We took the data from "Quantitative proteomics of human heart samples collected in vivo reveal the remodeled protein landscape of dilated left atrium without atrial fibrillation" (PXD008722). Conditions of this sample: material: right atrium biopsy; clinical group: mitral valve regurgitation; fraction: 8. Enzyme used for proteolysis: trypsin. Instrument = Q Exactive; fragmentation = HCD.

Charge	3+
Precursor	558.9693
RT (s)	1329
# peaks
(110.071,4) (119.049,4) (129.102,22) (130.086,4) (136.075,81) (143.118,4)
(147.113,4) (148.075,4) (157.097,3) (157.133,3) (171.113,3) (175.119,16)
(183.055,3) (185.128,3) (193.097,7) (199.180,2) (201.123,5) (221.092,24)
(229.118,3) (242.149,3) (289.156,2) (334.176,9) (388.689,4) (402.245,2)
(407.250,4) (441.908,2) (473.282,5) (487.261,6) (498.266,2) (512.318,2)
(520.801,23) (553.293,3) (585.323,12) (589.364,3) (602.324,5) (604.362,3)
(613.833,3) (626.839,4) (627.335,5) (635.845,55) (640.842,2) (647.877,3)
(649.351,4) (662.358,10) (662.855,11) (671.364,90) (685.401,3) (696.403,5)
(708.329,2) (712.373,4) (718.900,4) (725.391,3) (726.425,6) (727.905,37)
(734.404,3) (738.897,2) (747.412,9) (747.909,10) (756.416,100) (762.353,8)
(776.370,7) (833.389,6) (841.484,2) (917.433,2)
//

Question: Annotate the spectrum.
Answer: 175.119 (y1 +R), 589.364 (y5), 726.425 (y6 +H), 520.801 (y9²⁺ +GTR), 585.323 (y10²⁺ +E), 635.845 (y11²⁺ +T), 671.364 (y12²⁺ +A), 727.905 (y13²⁺ +L), 756.416 (y14²⁺ +G), 221.092 (b2 +YG), 334.176 (b3 +L), 626.839 (y11-H2O²⁺), 627.335 (y11-NH3²⁺), 662.358 (y12-H2O²⁺), 662.855 (y12-NH3²⁺), 718.900 (y13-H2O²⁺), 747.412 (y14-H2O²⁺), 747.909 (y14-NH3²⁺), 193.097 (a2), 553.293 (precursor-NH3³⁺), 143.118 (internal GL-CO), 157.133 (internal LA-CO), 171.113 (internal GL), 185.128 (internal LA), 201.123 (internal TV), 242.149 (internal GLA), 110.071 (H immonium), 136.075 (Y immonium)

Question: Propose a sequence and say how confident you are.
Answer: YGLATEGTRHTLTVR
Match confidence: 0.99

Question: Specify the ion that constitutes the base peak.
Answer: m/z: 756.416 | Ion: y14²⁺ | Description: the last 14 residues (GLATEGTRHTLTVR), charge 2+

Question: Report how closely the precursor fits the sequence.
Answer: Against the calculated m/z of 558.9689, the error is +0.7 ppm.